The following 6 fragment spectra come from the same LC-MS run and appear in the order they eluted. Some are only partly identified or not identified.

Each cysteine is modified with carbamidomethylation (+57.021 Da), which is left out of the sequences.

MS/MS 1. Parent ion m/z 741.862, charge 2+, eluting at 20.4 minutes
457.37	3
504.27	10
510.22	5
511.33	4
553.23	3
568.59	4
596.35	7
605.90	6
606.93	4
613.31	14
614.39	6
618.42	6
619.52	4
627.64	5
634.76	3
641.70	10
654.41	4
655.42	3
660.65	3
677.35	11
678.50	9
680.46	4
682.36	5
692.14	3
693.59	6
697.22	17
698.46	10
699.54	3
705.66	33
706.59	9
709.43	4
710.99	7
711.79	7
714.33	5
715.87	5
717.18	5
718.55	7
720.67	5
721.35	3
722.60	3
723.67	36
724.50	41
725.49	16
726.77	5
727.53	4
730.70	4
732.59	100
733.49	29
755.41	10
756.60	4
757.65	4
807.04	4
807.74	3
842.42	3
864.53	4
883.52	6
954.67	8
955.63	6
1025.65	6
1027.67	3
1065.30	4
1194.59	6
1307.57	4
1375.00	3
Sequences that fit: {"EAAGQAAQHNSELR via the M+1 peak": 0.99}
PTMs: none; Backbone bonds with an ion: 9 of 13; From protein: GRIP and coiled-coil domain-containing protein 2 (Gcc2, Q8CHG3); Taxon: Mus musculus; Neutral mass: 1481.709 Da (M+1 peak); Stretches of unproven order: E1-A2, A3-Q5, S11-E12
Fragment assignments:
457.37	3	b(5)
504.27	10	y(4)
510.22	5	b(6)-18
511.33	4	unknown
553.23	3	unknown
568.59	4	unknown
596.35	7	unknown
605.90	6	unknown
606.93	4	unknown
613.31	14	unknown
614.39	6	unknown
618.42	6	y(5)
619.52	4	unknown
627.64	5	unknown
634.76	3	unknown
641.70	10	y(12)^2+
654.41	4	unknown
655.42	3	unknown
660.65	3	unknown
677.35	11	unknown
678.50	9	unknown
680.46	4	unknown
682.36	5	unknown
692.14	3	unknown
693.59	6	unknown
697.22	17	unknown
698.46	10	unknown
699.54	3	unknown
705.66	33	unknown
706.59	9	unknown
709.43	4	b(8)-18
710.99	7	unknown
711.79	7	unknown
714.33	5	unknown
715.87	5	unknown
717.18	5	unknown
718.55	7	unknown
720.67	5	unknown
721.35	3	unknown
722.60	3	unknown
723.67	36	unknown
724.50	41	unknown
725.49	16	unknown
726.77	5	unknown
727.53	4	unknown
730.70	4	unknown
732.59	100	parent-18^2+
733.49	29	unknown
755.41	10	y(6)
756.60	4	y(6) isotope
757.65	4	unknown
807.04	4	unknown
807.74	3	unknown
842.42	3	unknown
864.53	4	b(9)
883.52	6	y(7)
954.67	8	y(8)
955.63	6	y(8) isotope
1025.65	6	y(9)
1027.67	3	unknown
1065.30	4	unknown
1194.59	6	b(12)
1307.57	4	b(13)
1375.00	3	unknown

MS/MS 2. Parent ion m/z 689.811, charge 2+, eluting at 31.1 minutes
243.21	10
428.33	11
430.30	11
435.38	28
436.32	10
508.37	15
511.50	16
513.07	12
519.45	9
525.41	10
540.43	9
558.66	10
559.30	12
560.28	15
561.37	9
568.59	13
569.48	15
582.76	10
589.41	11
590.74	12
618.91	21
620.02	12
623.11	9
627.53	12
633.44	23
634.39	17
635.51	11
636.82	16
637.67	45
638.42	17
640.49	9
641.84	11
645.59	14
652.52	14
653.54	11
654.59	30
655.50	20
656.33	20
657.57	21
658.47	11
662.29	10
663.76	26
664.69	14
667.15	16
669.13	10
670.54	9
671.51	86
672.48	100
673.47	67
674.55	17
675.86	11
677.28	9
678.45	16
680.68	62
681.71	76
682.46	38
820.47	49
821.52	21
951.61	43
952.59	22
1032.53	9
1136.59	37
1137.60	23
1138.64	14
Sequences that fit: {"LEGQMGEDGN(deam)SIK": 0.30}
Neutral mass: 1377.607 Da
Fragment assignments:
243.21	10	b(2)
428.33	11	b(4)
430.30	11	unknown
435.38	28	unknown
436.32	10	unknown
508.37	15	unknown
511.50	16	unknown
513.07	12	unknown
519.45	9	y(5)
525.41	10	unknown
540.43	9	y(10)^2+
558.66	10	unknown
559.30	12	b(5)
560.28	15	unknown
561.37	9	unknown
568.59	13	unknown
569.48	15	unknown
582.76	10	unknown
589.41	11	unknown
590.74	12	unknown
618.91	21	unknown
620.02	12	unknown
623.11	9	unknown
627.53	12	unknown
633.44	23	y(12)^2+
634.39	17	unknown
635.51	11	unknown
636.82	16	unknown
637.67	45	unknown
638.42	17	unknown
640.49	9	unknown
641.84	11	unknown
645.59	14	unknown
652.52	14	unknown
653.54	11	unknown
654.59	30	unknown
655.50	20	unknown
656.33	20	unknown
657.57	21	unknown
658.47	11	unknown
662.29	10	unknown
663.76	26	unknown
664.69	14	unknown
667.15	16	unknown
669.13	10	unknown
670.54	9	unknown
671.51	86	unknown
672.48	100	unknown
673.47	67	unknown
674.55	17	unknown
675.86	11	unknown
677.28	9	unknown
678.45	16	unknown
680.68	62	parent-18^2+
681.71	76	parent-17^2+
682.46	38	unknown
820.47	49	y(8)
821.52	21	y(8) isotope
951.61	43	y(9)
952.59	22	y(9) isotope
1032.53	9	b(10)
1136.59	37	y(11)
1137.60	23	y(11) isotope
1138.64	14	unknown

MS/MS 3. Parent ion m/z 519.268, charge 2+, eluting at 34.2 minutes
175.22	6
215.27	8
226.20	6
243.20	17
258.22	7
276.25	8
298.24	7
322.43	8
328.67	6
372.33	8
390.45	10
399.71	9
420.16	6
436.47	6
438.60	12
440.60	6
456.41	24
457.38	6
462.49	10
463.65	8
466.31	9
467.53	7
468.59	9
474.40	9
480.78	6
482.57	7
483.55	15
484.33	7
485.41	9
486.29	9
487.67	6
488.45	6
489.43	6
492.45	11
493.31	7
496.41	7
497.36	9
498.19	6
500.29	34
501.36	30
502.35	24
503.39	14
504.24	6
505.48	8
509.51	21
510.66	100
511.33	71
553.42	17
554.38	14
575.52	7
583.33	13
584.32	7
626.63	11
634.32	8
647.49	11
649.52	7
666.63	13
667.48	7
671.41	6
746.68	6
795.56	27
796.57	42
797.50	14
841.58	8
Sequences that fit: {"ELEYLTNR": 0.35, "LEELYNTR": 0.30}
Another sequence also explains some of the peaks.
Neutral mass: 1036.521 Da
Fragment assignments for the leading candidate:
175.22	6	y(1)
215.27	8	a(2)
226.20	6	unknown
243.20	17	b(2)
258.22	7	unknown
276.25	8	unknown
298.24	7	unknown
322.43	8	unknown
328.67	6	unknown
372.33	8	b(3)
390.45	10	y(3)
399.71	9	unknown
420.16	6	unknown
436.47	6	unknown
438.60	12	unknown
440.60	6	unknown
456.41	24	unknown
457.38	6	unknown
462.49	10	unknown
463.65	8	unknown
466.31	9	unknown
467.53	7	unknown
468.59	9	unknown
474.40	9	unknown
480.78	6	unknown
482.57	7	unknown
483.55	15	unknown
484.33	7	unknown
485.41	9	y(4)-18
486.29	9	unknown
487.67	6	unknown
488.45	6	unknown
489.43	6	unknown
492.45	11	unknown
493.31	7	unknown
496.41	7	unknown
497.36	9	unknown
498.19	6	unknown
500.29	34	unknown
501.36	30	unknown
502.35	24	unknown
503.39	14	unknown
504.24	6	unknown
505.48	8	unknown
509.51	21	unknown
510.66	100	parent-18^2+
511.33	71	unknown
553.42	17	unknown
554.38	14	unknown
575.52	7	unknown
583.33	13	unknown
584.32	7	unknown
626.63	11	unknown
634.32	8	unknown
647.49	11	unknown
649.52	7	y(5)-17
666.63	13	y(5)
667.48	7	y(5) isotope
671.41	6	unknown
746.68	6	unknown
795.56	27	y(6)
796.57	42	unknown
797.50	14	unknown
841.58	8	unknown

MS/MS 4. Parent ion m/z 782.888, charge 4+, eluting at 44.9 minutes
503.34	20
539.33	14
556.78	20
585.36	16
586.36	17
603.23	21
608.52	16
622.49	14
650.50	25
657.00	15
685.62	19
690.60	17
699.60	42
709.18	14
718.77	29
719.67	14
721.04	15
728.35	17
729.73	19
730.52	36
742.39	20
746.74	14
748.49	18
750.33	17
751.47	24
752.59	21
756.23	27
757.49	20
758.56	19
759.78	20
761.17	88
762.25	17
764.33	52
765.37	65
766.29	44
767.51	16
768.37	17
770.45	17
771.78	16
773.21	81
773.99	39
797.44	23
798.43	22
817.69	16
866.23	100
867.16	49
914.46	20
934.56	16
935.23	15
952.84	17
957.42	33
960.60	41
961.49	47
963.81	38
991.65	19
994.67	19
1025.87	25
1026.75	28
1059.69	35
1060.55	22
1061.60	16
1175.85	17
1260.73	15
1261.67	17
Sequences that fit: {"RPAYGDVTVTSLHPGGSAHFHCATGYQLK via the M+1 peak": 0.98}
PTMs: only the fixed ones; Backbone bonds with an ion: 3 of 28; From protein: Seizure protein 6 (Sez6, Q7TSK2); Taxon: Mus musculus; Neutral mass: 3127.523 Da (M+1 peak); Stretches of unproven order: R1-L12, P14-T24, G25-K29
Fragment assignments:
503.34	20	unknown
539.33	14	unknown
556.78	20	unknown
585.36	16	unknown
586.36	17	unknown
603.23	21	unknown
608.52	16	y(5)
622.49	14	unknown
650.50	25	unknown
657.00	15	unknown
685.62	19	unknown
690.60	17	unknown
699.60	42	b(13)^2+
709.18	14	unknown
718.77	29	unknown
719.67	14	unknown
721.04	15	unknown
728.35	17	unknown
729.73	19	unknown
730.52	36	unknown
742.39	20	b(7)-17
746.74	14	unknown
748.49	18	unknown
750.33	17	unknown
751.47	24	unknown
752.59	21	unknown
756.23	27	unknown
757.49	20	unknown
758.56	19	unknown
759.78	20	unknown
761.17	88	unknown
762.25	17	unknown
764.33	52	unknown
765.37	65	unknown
766.29	44	unknown
767.51	16	unknown
768.37	17	unknown
770.45	17	unknown
771.78	16	unknown
773.21	81	unknown
773.99	39	unknown
797.44	23	unknown
798.43	22	unknown
817.69	16	y(15)^2+ or y(23)-18^3+
866.23	100	y(16)^2+
867.16	49	unknown
914.46	20	unknown
934.56	16	y(17)^2+
935.23	15	unknown
952.84	17	unknown
957.42	33	unknown
960.60	41	unknown
961.49	47	unknown
963.81	38	unknown
991.65	19	unknown
994.67	19	unknown
1025.87	25	unknown
1026.75	28	unknown
1059.69	35	unknown
1060.55	22	unknown
1061.60	16	unknown
1175.85	17	unknown
1260.73	15	b(12) or b(24)^2+
1261.67	17	unknown

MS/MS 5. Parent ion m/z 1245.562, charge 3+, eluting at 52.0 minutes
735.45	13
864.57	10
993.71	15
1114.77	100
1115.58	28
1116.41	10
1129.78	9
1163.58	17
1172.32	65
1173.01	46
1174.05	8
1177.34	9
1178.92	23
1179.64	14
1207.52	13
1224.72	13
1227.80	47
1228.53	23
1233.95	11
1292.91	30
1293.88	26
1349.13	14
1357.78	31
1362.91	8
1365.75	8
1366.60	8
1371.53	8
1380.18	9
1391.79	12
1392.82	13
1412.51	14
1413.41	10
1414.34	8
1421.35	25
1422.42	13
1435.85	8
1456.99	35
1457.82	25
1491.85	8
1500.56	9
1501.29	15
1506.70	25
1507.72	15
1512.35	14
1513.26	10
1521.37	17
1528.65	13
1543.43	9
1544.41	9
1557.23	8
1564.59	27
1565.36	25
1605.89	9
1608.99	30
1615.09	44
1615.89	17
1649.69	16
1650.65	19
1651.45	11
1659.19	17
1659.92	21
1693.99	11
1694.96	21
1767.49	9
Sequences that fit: {"VTFSATSQAQELQDPSQ(deam)HSYYDSGLEESETPSSK": 0.60, "VTFSATSQAQELQ(deam)DPSQHSYYDSGLEESETPSSK": 0.25}
Localization is not certain.
From protein: Protocadherin 1 (Pcdh1, F7BJK1); Taxon: Mus musculus; Neutral mass: 3733.664 Da
Fragment assignments for the leading candidate:
735.45	13	y(7)
864.57	10	y(8)
993.71	15	unknown
1114.77	100	y(20)^2+
1115.58	28	unknown
1116.41	10	unknown
1129.78	9	unknown
1163.58	17	y(11)
1172.32	65	y(21)^2+
1173.01	46	unknown
1174.05	8	unknown
1177.34	9	unknown
1178.92	23	unknown
1179.64	14	unknown
1207.52	13	unknown
1224.72	13	unknown
1227.80	47	y(22)-18^2+
1228.53	23	unknown
1233.95	11	unknown
1292.91	30	y(23)^2+
1293.88	26	unknown
1349.13	14	unknown
1357.78	31	y(24)^2+
1362.91	8	unknown
1365.75	8	y(13)
1366.60	8	y(13) isotope
1371.53	8	b(25)^2+
1380.18	9	unknown
1391.79	12	b(13)
1392.82	13	b(13) isotope
1412.51	14	unknown
1413.41	10	unknown
1414.34	8	unknown
1421.35	25	unknown
1422.42	13	unknown
1435.85	8	b(26)^2+
1456.99	35	y(26)^2+
1457.82	25	unknown
1491.85	8	b(27)-18^2+
1500.56	9	b(27)^2+
1501.29	15	unknown
1506.70	25	b(14)
1507.72	15	b(14) isotope
1512.35	14	unknown
1513.26	10	unknown
1521.37	17	y(27)^2+
1528.65	13	y(14)
1543.43	9	unknown
1544.41	9	b(28)^2+
1557.23	8	unknown
1564.59	27	y(28)^2+
1565.36	25	unknown
1605.89	9	unknown
1608.99	30	b(29)^2+
1615.09	44	y(29)^2+
1615.89	17	unknown
1649.69	16	unknown
1650.65	19	unknown
1651.45	11	unknown
1659.19	17	b(30)^2+
1659.92	21	unknown
1693.99	11	unknown
1694.96	21	unknown
1767.49	9	unknown

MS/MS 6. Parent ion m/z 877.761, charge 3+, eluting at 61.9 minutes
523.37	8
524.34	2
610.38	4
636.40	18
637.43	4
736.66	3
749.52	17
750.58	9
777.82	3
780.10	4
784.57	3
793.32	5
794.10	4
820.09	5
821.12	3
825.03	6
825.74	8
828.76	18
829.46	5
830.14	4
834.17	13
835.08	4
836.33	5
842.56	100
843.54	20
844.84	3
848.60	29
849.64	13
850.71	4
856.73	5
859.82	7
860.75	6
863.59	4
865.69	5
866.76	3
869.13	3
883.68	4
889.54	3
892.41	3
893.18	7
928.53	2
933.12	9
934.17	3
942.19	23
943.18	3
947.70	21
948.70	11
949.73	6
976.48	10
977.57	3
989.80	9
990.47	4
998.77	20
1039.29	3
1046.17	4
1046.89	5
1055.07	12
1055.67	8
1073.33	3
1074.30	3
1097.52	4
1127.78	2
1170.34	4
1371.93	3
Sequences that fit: {"IYSHDGTDSPPDANDVVVILNN(deam)FK": 0.45, "IYSHDGTDSPPDANDVVVILN(deam)NFK": 0.40}
Localization is not certain.
From protein: UDP-glucose:glycoprotein glucosyltransferase 1 (Uggt1, Q6P5E4); Taxon: Mus musculus; Neutral mass: 2630.261 Da
Fragment assignments for the leading candidate:
523.37	8	y(4)
524.34	2	y(4) isotope
610.38	4	unknown
636.40	18	y(5)
637.43	4	y(5) isotope
736.66	3	unknown
749.52	17	y(6)
750.58	9	y(6) isotope
777.82	3	unknown
780.10	4	unknown
784.57	3	unknown
793.32	5	unknown
794.10	4	unknown
820.09	5	unknown
821.12	3	unknown
825.03	6	unknown
825.74	8	unknown
828.76	18	y(15)^2+
829.46	5	unknown
830.14	4	unknown
834.17	13	b(16)-18^2+ or y(23)-18^3+
835.08	4	unknown
836.33	5	unknown
842.56	100	b(16)^2+
843.54	20	unknown
844.84	3	unknown
848.60	29	y(7)
849.64	13	y(7) isotope
850.71	4	unknown
856.73	5	unknown
859.82	7	unknown
860.75	6	unknown
863.59	4	unknown
865.69	5	unknown
866.76	3	unknown
869.13	3	unknown
883.68	4	unknown
889.54	3	b(8)
892.41	3	unknown
893.18	7	unknown
928.53	2	unknown
933.12	9	b(18)-18^2+
934.17	3	unknown
942.19	23	b(18)^2+
943.18	3	unknown
947.70	21	y(8)
948.70	11	y(8) isotope
949.73	6	unknown
976.48	10	b(9)
977.57	3	b(9) isotope
989.80	9	b(19)-18^2+
990.47	4	unknown
998.77	20	b(19)^2+
1039.29	3	unknown
1046.17	4	unknown
1046.89	5	unknown
1055.07	12	b(20)^2+
1055.67	8	unknown
1073.33	3	unknown
1074.30	3	unknown
1097.52	4	unknown
1127.78	2	unknown
1170.34	4	unknown
1371.93	3	unknown

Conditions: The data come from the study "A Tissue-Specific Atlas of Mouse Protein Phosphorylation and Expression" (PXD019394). The sample derives from Mus musculus. Sample details: run type: fraction series; material: brain; extract: whole proteome, in-gel tryptic digest; fraction: 3. Cleaved with trypsin. The fragmentation method was CID, and the measurements were made on LTQ Orbitrap. Fragment tolerance: 0.5 m/z.